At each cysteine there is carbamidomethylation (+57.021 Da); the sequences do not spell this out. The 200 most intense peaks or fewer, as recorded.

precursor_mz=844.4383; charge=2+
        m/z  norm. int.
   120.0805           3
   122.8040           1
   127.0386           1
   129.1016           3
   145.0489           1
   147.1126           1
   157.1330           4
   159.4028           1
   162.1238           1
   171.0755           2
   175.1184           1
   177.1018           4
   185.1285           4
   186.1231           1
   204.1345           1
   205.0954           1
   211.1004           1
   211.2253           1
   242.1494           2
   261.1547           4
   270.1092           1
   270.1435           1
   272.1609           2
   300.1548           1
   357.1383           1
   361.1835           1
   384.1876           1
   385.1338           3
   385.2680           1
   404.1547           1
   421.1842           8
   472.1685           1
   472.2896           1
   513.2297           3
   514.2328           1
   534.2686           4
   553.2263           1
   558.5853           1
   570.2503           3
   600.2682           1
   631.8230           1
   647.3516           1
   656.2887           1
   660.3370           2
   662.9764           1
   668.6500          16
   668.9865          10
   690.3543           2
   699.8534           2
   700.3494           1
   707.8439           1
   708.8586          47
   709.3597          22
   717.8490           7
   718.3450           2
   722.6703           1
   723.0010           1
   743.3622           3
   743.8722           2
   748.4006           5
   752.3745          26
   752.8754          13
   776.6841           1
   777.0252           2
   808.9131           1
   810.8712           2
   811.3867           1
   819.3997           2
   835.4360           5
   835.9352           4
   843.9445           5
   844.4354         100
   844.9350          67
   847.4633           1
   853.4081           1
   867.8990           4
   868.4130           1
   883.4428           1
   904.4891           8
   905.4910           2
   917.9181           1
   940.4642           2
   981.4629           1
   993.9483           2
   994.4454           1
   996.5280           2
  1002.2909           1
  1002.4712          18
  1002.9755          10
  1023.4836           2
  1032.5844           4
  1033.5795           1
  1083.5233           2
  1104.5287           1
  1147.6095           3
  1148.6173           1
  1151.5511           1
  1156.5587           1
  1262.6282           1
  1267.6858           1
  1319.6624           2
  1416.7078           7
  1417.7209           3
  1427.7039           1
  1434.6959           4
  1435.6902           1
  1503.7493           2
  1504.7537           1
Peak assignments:
844.4354 → parent²⁺
844.9350 → parent²⁺+i
708.8586 → y14²⁺
752.3745 → y15²⁺
709.3597 → y14²⁺+i
752.8754 → y15²⁺+i
904.4891 → y9
421.1842 → y4
1416.7078 → y14
835.4360 → parent-H2O²⁺
748.4006 → y7
185.1285 → b2
835.9352 → parent-H2O²⁺+i
261.1547 → y3
534.2686 → y5
1032.5844 → y10
157.1330 → a2
1147.6095 → y11
129.1016 → y1-H2O
1417.7209 → y14+i
385.1338 → int PGDD
743.3622 → y15-H2O²⁺
570.2503 → int PGDDKG
513.2297 → int PGDDK
1503.7493 → y15
699.8534 → y14-H2O²⁺
1319.6624 → y13
272.1609 → b3
660.3370 → y13²⁺
905.4910 → y9+i
940.4642 → b10
1267.6858 → b13
631.8230 → y12²⁺
1148.6173 → y11+i
647.3516 → y6
270.1092 → int PGD
357.1383 → int SPGD
847.4633 → y8
700.3494 → y14-H2O²⁺+i
808.9131 → y16²⁺
204.1345 → y2
186.1231 → y2-H2O
1262.6282 → y12
147.1126 → y1
1427.7039 → b14
1033.5795 → y10+i
514.2328 → int PGDDK+i
1504.7537 → y15+i
656.2887 → b7
404.1547 → y4-NH3
Best hit: ALSPGDDKGVTLLCGGK (prob. 99%)
Monoisotopic mass: 1686.8611 Da
Explained intensity: 74%
Bonds covered: 16 of 16
Protein: Dissimilatory-type sulfite reductase subunit alpha (dsrA, A0A9E4T8D3)
Neutral mass: 1686.862 Da

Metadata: Conditions of this sample: organism: Loripes orbiculatus with symbionts (Candidatus Thiodiazotropha taylori, Shewanella sp.); material: gill tissue; setting: intertidal seagrass sediment. Protease used: trypsin. Spectra from Q Exactive HF, fragmentation method HCD.